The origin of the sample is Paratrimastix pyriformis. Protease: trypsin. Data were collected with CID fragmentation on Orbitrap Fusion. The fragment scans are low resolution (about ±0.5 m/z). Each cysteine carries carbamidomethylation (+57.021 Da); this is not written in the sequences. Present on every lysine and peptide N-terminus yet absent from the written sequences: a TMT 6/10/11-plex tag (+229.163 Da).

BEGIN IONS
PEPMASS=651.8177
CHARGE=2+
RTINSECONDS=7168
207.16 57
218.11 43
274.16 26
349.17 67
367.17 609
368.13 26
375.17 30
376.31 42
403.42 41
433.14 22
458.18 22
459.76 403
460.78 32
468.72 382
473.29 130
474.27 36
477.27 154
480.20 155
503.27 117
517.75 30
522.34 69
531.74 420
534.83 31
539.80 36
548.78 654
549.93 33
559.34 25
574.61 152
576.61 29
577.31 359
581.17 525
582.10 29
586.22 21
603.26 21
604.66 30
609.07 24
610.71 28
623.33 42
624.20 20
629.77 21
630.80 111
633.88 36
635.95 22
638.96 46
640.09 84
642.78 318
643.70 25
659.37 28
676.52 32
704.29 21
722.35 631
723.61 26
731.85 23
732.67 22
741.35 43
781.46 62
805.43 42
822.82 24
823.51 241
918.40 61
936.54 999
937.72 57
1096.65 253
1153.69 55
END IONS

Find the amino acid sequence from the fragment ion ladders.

A precursor at m/z 651.8177 with charge 2+ means a neutral mass of 1301.621 Da.

y ladder from the C-terminus, baseline water + proton = 19.018:
y2 207.16: +188.14 = a gap consistent with G + M, or S + T
y3 367.17: +160.01 = C(+57.02)
y4 480.20: +113.03 = L/I
y5 581.17: +100.97 = T
y7 781.46: +200.29 = a gap consistent with A + E, or L/I + S, or T + V
Beyond the last y ion, up to the whole peptide (MH+): 521.17 = a gap consistent with E + Y, after taking off the terminal +229.16

From the N-terminus, the b series, with one proton (1.007) as its origin:
b2 522.34: +521.33 = a gap consistent with E + Y, after taking off the terminal +229.16
b3 623.33: +100.99 = T
b4 722.35: +99.02 = V
b5 823.51: +101.16 = T
b6 936.54: +113.03 = L/I
b7 1096.65: +160.11 = C(+57.02)
b8 1153.69: +57.04 = G
Step from the final b ion to the whole peptide (MH+ - H2O): 130.93 = M

Together the steps give (521.33 Da)TVTLCGM, with each open stretch written as its mass. Each L may be isoleucine.

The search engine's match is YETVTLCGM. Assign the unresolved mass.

The gap of 521.33 is [TMT6plex]-YE, calculated 521.269.
Its calculated mass is 1301.620 Da, and the precursor gives 1301.621.

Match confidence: 0.99
Fragment ions: y2 (207.16); y3 (367.17); y4 (480.20); y5 (581.17); y7 (781.46); b2 (522.34); b3 (623.33); b4 (722.35); b5 (823.51); b6 (936.54); b7 (1096.65); b8 (1153.69); y3-H2O (349.17); b5-H2O (805.43); precursor-H2O 2+ (642.78); y3 isotope (368.13); y5 isotope (582.10); b3 isotope (624.20); b6 isotope (937.72)